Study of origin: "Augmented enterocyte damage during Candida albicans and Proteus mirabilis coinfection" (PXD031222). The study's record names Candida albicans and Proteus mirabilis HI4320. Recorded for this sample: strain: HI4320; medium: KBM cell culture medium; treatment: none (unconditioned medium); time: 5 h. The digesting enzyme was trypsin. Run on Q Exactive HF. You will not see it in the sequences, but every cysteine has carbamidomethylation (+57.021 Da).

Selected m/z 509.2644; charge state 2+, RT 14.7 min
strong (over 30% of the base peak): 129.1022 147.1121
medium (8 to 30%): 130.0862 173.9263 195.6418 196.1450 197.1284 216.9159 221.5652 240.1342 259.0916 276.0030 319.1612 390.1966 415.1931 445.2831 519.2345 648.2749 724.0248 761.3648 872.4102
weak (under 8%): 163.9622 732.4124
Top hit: KQIEEAGDK 99%
Mods: none
Chemical formula: C42H72N12O17
Calculated monoisotopic mass: 1016.5138 Da
Backbone bonds with an ion: 6 of 8
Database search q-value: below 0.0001
Source protein: Chaperone protein DnaK (dnaK, B4F2V5)
Residues: 548-556
Protein's organism: Proteus mirabilis
Residues the ladder does not order: K1-Q2, G7-D8
Annotated peaks:
mz,ion
129.1022,y1-H2O+
130.0862,y1-NH3+
147.1121,y1+
240.1342,b2-NH3+
319.1612,y3+
390.1966,y4+
519.2345,y5+
648.2749,y6+
761.3648,y7+
872.4102,y8-NH3+